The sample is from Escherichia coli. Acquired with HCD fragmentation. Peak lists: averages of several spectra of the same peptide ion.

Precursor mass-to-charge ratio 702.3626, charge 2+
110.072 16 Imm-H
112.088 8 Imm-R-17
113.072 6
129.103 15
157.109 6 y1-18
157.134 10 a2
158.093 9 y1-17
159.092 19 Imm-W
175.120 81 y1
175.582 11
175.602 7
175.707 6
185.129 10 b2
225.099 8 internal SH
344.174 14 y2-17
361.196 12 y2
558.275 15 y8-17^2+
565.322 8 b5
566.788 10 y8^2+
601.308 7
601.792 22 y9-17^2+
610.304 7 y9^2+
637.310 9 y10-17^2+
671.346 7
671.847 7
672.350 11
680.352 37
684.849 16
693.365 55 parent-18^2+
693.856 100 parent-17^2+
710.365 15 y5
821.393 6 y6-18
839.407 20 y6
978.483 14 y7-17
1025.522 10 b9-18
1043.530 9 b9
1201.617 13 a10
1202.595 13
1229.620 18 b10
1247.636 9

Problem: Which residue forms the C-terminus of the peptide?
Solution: Arginine (R).

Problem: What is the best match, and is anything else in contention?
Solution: LASHREFTTWR
Match probability: 99%
Alternatives: n/a

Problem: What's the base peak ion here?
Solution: m/z 693.856 is parent-17^2+: the whole peptide after loss of ammonia.

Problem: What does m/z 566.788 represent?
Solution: The peak at m/z 566.788 belongs to y8^2+, i.e. the last 8 residues (HREFTTWR), charge 2+.

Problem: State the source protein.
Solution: Uridine phosphorylase (udp, P12758), residues 44 to 54.